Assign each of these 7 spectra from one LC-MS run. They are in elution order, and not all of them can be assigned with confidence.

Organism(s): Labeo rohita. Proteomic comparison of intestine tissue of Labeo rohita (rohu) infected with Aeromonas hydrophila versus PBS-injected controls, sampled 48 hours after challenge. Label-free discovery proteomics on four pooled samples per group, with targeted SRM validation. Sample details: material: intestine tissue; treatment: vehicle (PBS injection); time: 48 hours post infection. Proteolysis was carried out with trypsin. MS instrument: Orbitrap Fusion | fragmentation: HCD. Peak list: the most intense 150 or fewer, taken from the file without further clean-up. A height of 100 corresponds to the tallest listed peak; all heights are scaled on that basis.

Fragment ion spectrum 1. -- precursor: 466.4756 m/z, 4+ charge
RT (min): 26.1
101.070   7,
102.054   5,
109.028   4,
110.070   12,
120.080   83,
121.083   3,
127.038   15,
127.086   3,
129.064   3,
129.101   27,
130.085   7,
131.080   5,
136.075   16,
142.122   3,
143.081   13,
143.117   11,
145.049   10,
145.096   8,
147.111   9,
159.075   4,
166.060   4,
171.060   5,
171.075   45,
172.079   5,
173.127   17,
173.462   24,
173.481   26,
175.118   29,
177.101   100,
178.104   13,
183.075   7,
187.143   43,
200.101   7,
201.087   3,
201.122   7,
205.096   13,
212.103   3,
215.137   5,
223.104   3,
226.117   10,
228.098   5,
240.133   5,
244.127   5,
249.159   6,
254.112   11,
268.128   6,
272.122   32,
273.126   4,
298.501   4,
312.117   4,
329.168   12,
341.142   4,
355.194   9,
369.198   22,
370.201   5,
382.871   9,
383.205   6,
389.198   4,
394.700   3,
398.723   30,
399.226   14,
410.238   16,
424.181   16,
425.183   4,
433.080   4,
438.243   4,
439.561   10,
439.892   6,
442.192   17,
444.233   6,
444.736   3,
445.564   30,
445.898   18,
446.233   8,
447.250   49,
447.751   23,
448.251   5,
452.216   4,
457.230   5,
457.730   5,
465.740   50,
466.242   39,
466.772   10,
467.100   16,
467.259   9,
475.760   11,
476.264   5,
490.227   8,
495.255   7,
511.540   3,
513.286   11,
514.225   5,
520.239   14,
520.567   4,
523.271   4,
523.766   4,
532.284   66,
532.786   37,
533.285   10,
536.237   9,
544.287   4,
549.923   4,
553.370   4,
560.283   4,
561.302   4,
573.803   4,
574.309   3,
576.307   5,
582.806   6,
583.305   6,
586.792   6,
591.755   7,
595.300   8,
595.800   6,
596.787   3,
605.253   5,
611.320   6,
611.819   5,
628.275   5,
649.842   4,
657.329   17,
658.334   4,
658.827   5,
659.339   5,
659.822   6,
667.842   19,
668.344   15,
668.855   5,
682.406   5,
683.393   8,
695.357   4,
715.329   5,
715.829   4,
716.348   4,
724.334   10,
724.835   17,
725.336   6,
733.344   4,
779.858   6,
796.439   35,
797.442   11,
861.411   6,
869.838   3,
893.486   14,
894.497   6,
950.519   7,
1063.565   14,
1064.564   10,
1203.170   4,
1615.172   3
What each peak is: 175.12 = y1, 490.23 = y4, 605.25 = y5, 733.34 = y6, 861.41 = y7, 495.26 = y8(2+), 595.30 = y10(2+), 659.82 = y11(2+), 724.33 = y12(2+), 549.92 = y14(3+), 215.14 = b2, 779.86 = b14(2+), 520.24 = b14(3+), 715.33 = y6-18, 187.14 = a2, 101.07 = Imm-Q, 102.05 = Imm-E, 595.80 = y10(2+) iso1, 724.84 = y12(2+) iso1, 725.34 = y12(2+) iso2
Interpretation: TLAQ(+0.98)EEAEKQKDDAER at M+1 (fairly confident, 90%)
Bond coverage: 11 of 15

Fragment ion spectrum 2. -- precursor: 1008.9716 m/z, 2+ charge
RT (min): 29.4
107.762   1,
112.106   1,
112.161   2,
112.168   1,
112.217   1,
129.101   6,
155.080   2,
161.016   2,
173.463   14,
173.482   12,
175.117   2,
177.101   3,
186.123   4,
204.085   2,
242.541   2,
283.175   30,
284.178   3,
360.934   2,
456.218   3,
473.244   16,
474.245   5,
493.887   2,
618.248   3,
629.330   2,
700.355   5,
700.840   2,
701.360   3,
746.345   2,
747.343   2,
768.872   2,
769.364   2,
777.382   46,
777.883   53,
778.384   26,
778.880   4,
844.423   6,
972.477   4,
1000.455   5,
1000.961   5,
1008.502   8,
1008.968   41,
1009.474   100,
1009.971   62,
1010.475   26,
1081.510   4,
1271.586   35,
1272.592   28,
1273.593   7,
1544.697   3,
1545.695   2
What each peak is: 175.12 = y1, 473.24 = y4, 629.33 = y6, 844.42 = y9, 972.48 = y10, 1271.59 = y13, 700.36 = y14(2+), 777.38 = y16(2+), 618.25 = b7, 746.35 = b8, 1544.70 = b17, 456.22 = y4-17, 768.87 = y16-17(2+), 177.10 = a2, 1000.46 = parent-17(2+), 1008.97 = parent(2+), 155.08 = int(PG), 186.12 = int(GK), 283.18 = int(PGK), 284.18 = int(PGK) iso1, 474.25 = y4 iso1, 777.88 = y16(2+) iso1, 778.38 = y16(2+) iso2, 778.88 = y16(2+) iso3, 1000.96 = parent-17(2+) iso1, 1272.59 = y13 iso1, 1273.59 = y13 iso2, 1545.70 = b17 iso1
Interpretation: GFSGDPGKP(+15.99)GEQGSAGVP(+15.99)GQR (tentative, 40%)

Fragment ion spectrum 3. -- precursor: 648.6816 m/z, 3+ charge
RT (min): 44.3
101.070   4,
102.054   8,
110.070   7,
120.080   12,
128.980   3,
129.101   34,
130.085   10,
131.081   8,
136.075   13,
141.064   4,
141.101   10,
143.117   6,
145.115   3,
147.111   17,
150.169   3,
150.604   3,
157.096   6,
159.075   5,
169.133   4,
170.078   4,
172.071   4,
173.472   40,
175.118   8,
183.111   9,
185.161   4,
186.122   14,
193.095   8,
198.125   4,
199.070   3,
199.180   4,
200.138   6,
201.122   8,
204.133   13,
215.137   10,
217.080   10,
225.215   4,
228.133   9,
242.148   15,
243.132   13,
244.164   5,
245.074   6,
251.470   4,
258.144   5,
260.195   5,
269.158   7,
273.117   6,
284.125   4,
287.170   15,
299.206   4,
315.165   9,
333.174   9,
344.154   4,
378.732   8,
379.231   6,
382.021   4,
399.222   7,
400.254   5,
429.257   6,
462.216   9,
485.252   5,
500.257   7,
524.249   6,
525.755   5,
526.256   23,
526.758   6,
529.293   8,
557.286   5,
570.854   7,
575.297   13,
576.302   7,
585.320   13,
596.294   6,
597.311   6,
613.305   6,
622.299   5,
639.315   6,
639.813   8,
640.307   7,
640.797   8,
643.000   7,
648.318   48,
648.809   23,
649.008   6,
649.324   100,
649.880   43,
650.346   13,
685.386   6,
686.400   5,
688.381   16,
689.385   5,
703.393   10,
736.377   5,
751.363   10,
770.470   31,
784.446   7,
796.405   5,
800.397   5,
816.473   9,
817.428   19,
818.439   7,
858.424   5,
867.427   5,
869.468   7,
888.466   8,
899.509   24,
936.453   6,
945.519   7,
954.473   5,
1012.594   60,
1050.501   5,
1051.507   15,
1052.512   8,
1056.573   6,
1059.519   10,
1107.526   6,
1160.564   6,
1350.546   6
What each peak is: 147.11 = y1, 204.13 = y2, 333.17 = y3, 462.22 = y4, 575.30 = y5, 688.38 = y6, 817.43 = y7, 888.47 = y8, 1059.52 = y10, 1160.56 = y11, 186.12 = b1, 685.39 = b5, 784.45 = b6, 1056.57 = b9, 129.10 = y1-18, 130.09 = y1-17, 315.17 = y3-18, 557.29 = y5-18, 800.40 = y7-17, 643.00 = parent-17(3+), 258.14 = int(VTG), 273.12 = int(TGN), 344.15 = int(TGNA), 102.05 = Imm-E, 576.30 = y5 iso1, 689.39 = y6 iso1
Interpretation: (+57.02)-KKLEEVTGNAELLEEGK (doubtful, 35%); KKLE(+57.02)EVTGNAELLEEGK (doubtful, 10%); KKLEE(+57.02)VTGNAELLEEGK (doubtful, 10%); KK(+57.02)LEEVTGNAELLEEGK (doubtful, 10%)

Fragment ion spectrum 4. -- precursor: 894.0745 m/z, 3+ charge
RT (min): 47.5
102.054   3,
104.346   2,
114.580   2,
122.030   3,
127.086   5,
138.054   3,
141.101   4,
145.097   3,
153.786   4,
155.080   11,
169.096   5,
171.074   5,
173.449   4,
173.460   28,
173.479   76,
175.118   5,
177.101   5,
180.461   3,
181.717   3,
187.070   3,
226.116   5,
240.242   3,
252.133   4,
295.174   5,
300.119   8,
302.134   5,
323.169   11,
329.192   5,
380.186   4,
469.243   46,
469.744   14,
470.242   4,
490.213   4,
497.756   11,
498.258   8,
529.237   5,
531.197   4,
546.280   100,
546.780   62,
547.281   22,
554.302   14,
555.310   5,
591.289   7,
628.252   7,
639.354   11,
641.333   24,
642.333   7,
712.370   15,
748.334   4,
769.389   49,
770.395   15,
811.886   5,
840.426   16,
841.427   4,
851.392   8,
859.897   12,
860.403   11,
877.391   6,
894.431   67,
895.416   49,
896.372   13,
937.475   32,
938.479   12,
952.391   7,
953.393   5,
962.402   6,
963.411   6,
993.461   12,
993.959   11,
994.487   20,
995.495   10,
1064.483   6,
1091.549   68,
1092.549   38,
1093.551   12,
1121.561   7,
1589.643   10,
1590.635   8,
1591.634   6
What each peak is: 175.12 = y1, 329.19 = y3, 554.30 = y6, 641.33 = y7, 712.37 = y8, 769.39 = y9, 840.43 = y10, 937.48 = y11, 469.24 = y11(2+), 497.76 = y12(2+), 1091.55 = y13, 546.28 = y13(2+), 859.90 = y20(2+), 993.46 = y23(2+), 962.40 = b10, 1589.64 = b17, 851.39 = y20-17(2+), 177.10 = a2, 127.09 = int(GP-28), 141.10 = int(PA-28), 155.08 = int(GP), 169.10 = int(PA), 171.07 = int(P(+15.99)G), 187.07 = int(GE), 226.12 = int(GPA), 252.13 = int(PGP), 323.17 = int(PGPA), 531.20 = int(P(+15.99)GSSGE), 102.05 = Imm-E, 469.74 = y11(2+) iso1, 470.24 = y11(2+) iso2, 498.26 = y12(2+) iso1, 546.78 = y13(2+) iso1, 547.28 = y13(2+) iso2, 555.31 = y6 iso1, 642.33 = y7 iso1, 770.40 = y9 iso1, 841.43 = y10 iso1, 860.40 = y20(2+) iso1, 938.48 = y11 iso1, 963.41 = b10 iso1, 993.96 = y23(2+) iso1, 1092.55 = y13 iso1, 1093.55 = y13 iso2, 1590.64 = b17 iso1, 1591.63 = b17 iso2
Interpretation: GFTGM(+15.99)QGPP(+15.99)GPP(+15.99)GSSGEPGPAGASGPAGPR (doubtful, 35%)

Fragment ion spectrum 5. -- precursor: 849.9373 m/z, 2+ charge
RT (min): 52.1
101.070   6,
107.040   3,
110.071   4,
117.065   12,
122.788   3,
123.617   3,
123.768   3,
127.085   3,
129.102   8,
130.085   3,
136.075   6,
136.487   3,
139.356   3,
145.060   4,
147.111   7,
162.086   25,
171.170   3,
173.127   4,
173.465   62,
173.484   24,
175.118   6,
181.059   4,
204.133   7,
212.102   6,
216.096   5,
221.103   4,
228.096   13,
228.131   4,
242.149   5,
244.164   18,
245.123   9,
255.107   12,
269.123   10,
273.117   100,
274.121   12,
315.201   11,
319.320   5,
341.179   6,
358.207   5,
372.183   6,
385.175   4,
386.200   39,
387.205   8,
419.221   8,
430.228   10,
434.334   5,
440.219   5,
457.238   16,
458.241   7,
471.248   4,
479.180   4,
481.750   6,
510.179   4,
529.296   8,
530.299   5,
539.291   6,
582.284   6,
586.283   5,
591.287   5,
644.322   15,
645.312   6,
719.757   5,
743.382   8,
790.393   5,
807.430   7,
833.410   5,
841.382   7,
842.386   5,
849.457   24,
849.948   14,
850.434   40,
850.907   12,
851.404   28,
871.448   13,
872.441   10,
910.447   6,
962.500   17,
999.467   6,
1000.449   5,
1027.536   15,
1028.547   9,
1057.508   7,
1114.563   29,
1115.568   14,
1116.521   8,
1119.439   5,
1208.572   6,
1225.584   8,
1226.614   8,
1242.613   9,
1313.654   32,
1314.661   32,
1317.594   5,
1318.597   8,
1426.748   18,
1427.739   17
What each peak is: 147.11 = y1, 244.16 = y2, 315.20 = y3, 430.23 = y4, 529.30 = y5, 644.32 = y6, 743.38 = y7, 871.45 = y8, 1027.54 = y10, 1114.56 = y11, 1242.61 = y12, 1313.65 = y13, 1426.75 = y14, 145.06 = b1, 273.12 = b2, 386.20 = b3, 457.24 = b4, 129.10 = y1-18, 130.09 = y1-17, 1225.58 = y12-17, 255.11 = b2-18, 117.07 = a1, 245.12 = a2, 358.21 = a3, 216.10 = int(QS), 228.13 = int(VQ), 242.15 = int(QI), 372.18 = int(QSGV), 101.07 = Imm-Q, 274.12 = b2 iso1, 387.21 = b3 iso1, 458.24 = b4 iso1, 530.30 = y5 iso1, 1028.55 = y10 iso1, 1115.57 = y11 iso1, 1314.66 = y13 iso1
Interpretation: (+57.02)-SQIAQSGVQVDVDAPK (fairly confident, 90%)
Bond coverage: 14 of 15; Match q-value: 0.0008; Protein match: Type I cytoskeletal 18-like protein (ROHU_011715, A0A498L6M3)

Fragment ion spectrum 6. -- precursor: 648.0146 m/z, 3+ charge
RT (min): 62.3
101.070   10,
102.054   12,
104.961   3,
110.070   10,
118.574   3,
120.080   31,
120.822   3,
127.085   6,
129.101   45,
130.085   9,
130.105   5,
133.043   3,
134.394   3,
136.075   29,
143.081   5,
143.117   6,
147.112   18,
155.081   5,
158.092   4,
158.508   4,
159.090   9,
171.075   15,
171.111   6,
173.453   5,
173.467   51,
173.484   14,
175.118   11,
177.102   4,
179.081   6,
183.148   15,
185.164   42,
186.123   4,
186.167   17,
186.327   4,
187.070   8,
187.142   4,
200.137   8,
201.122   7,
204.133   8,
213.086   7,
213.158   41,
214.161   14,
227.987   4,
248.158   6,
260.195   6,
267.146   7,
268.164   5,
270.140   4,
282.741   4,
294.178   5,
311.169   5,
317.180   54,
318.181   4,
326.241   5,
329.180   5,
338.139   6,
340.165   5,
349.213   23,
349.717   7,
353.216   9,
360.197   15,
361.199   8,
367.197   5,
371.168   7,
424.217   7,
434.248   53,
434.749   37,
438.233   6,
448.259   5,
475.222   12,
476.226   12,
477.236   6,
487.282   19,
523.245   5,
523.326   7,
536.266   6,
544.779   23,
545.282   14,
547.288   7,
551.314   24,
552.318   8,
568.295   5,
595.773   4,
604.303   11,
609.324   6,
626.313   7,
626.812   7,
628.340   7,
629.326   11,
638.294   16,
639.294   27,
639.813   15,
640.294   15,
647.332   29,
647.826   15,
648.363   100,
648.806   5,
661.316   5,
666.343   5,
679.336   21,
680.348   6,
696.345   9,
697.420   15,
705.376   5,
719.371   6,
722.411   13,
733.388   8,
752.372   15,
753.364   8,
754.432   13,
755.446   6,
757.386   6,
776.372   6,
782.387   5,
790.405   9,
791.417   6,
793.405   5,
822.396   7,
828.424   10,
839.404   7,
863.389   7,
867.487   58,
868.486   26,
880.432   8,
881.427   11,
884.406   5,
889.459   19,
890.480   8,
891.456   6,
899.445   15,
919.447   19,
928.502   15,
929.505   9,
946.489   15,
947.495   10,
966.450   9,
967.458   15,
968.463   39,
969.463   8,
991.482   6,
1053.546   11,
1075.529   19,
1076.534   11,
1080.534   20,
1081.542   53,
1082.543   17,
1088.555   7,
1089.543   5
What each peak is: 147.11 = y1, 204.13 = y2, 317.18 = y3, 487.28 = y5, 697.42 = y7, 349.21 = y7(2+), 867.49 = y9, 434.25 = y9(2+), 1053.55 = y11, 367.20 = b4, 424.22 = b5, 679.34 = b8, 946.49 = b11, 1075.53 = b12, 130.09 = y1-17, 186.12 = y2-18, 604.30 = b7-18, 129.10 = a2, 268.16 = int(GPI), 438.23 = int(P(+15.99)GPIG), 523.25 = int(PP(+15.99)GPTG), 551.31 = int(P(+15.99)GPIGL), 102.05 = Imm-E, 130.11 = a2 iso1, 318.18 = y3 iso1, 349.72 = y7(2+) iso1, 434.75 = y9(2+) iso1, 552.32 = int(P(+15.99)GPIGL) iso1, 868.49 = y9 iso1, 947.50 = b11 iso1, 1076.53 = b12 iso1
Interpretation: VGPP(+15.99)GPTGPIGEP(+15.99)GPIGLP(+15.99)GK (leaning, 70%)

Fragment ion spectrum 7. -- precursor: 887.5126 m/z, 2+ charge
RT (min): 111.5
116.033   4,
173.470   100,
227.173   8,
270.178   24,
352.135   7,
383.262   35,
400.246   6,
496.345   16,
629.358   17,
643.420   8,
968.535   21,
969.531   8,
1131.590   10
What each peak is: 629.36 = y6, 968.54 = y9, 1131.59 = y10, 270.18 = b2, 383.26 = b3, 496.35 = b4, 643.42 = b5, 227.17 = int(LI), 969.53 = y9 iso1
Interpretation: (+43.01)-ILILFYPLEPSQIGK (tentative, 40%)